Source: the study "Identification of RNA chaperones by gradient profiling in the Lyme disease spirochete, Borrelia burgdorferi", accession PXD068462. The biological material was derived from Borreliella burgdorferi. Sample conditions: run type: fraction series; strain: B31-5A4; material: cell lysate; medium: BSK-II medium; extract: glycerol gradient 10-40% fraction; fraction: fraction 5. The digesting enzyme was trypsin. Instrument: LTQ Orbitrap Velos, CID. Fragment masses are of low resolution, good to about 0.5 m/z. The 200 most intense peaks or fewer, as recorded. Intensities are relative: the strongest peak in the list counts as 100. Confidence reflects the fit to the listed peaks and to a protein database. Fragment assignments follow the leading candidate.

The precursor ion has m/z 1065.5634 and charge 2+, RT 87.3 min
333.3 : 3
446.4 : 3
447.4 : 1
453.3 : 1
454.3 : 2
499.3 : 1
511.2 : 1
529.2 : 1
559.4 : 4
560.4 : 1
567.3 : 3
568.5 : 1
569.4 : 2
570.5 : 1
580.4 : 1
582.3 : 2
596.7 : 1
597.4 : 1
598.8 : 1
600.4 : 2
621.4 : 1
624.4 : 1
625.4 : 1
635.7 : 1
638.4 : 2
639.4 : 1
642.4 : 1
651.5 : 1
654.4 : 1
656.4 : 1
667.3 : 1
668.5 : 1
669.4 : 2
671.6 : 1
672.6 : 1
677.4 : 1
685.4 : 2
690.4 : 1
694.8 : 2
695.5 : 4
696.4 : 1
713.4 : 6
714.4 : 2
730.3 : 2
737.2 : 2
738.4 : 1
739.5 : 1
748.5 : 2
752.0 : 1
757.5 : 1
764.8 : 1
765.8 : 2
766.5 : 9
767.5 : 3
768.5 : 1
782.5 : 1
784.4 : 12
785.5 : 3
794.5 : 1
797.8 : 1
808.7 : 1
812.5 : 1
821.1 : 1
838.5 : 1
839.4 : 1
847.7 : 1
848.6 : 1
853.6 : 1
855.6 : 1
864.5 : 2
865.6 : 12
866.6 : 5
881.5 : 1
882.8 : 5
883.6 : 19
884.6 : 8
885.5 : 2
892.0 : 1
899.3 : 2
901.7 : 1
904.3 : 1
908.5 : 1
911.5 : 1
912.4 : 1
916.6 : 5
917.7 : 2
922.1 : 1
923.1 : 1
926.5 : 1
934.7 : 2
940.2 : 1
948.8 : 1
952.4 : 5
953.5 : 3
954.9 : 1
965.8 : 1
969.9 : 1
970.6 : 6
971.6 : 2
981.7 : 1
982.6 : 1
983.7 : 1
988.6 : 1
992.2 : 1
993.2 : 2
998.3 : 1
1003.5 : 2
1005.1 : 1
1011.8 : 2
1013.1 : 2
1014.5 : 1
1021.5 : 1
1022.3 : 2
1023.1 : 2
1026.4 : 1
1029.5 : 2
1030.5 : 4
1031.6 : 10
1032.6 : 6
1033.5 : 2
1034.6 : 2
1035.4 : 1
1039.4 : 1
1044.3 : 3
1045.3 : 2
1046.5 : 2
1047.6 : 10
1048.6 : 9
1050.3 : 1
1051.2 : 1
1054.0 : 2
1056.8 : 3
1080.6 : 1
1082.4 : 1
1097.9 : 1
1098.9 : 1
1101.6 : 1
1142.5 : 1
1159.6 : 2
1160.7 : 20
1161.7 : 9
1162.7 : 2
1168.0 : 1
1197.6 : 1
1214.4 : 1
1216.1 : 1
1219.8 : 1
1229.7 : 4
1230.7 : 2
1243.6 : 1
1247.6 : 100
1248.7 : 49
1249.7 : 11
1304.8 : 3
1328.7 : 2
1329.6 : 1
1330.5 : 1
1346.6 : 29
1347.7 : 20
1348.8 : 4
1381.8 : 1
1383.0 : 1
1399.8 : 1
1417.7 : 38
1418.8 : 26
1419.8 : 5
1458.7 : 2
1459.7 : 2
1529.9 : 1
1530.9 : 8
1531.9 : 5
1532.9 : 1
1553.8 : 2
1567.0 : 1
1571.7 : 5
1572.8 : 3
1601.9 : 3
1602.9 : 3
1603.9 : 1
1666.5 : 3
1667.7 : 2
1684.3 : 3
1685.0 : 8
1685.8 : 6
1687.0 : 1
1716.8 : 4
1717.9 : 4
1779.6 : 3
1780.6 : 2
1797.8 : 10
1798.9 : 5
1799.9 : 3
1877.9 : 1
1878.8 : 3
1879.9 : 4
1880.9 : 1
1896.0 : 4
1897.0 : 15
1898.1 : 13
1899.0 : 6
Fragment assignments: 333.3 y3 | 446.4 y4 | 559.4 y5 | 916.6 y8 | 1031.6 y9 | 1160.7 y10 | 1247.6 y11 | 1346.6 y12 | 1417.7 y13 | 1530.9 y14 | 1601.9 y15 | 1716.8 y16 | 713.4 b8 | 784.4 b9 | 883.6 b10 | 970.6 b11 | 1571.7 b16 | 1685.0 b17 | 1797.8 b18 | 1897.0 b19 | 1229.7 y11-H2O | 1328.7 y12-H2O | 695.5 b8-H2O | 865.6 b10-H2O | 952.4 b11-H2O | 1878.8 b19-H2O | 685.4 a8 | 447.4 y4 isotope | 560.4 y5 isotope | 696.4 b8-H2O isotope | 714.4 b8 isotope | 785.5 b9 isotope | 866.6 b10-H2O isotope | 884.6 b10 isotope | 917.7 y8 isotope | 953.5 b11-H2O isotope | 971.6 b11 isotope | 1032.6 y9 isotope | 1161.7 y10 isotope | 1230.7 y11-H2O isotope | 1248.7 y11 isotope | 1347.7 y12 isotope | 1418.8 y13 isotope | 1531.9 y14 isotope | 1572.8 b16 isotope | 1602.9 y15 isotope | 1685.8 b17 isotope | 1717.9 y16 isotope | 1898.1 b19 isotope
Candidates, best first: {"AGSVVDAIAVSEDDEILLVSK": "confident"}
Monoisotopic mass: 2129.1103 Da
Error: +0.9 ppm
Cleavages seen: 13 of 20
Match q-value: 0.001
Protein: DNA gyrase subunit A (gyrA, O51396)
Location: 750-770
Organism: Borreliella burgdorferi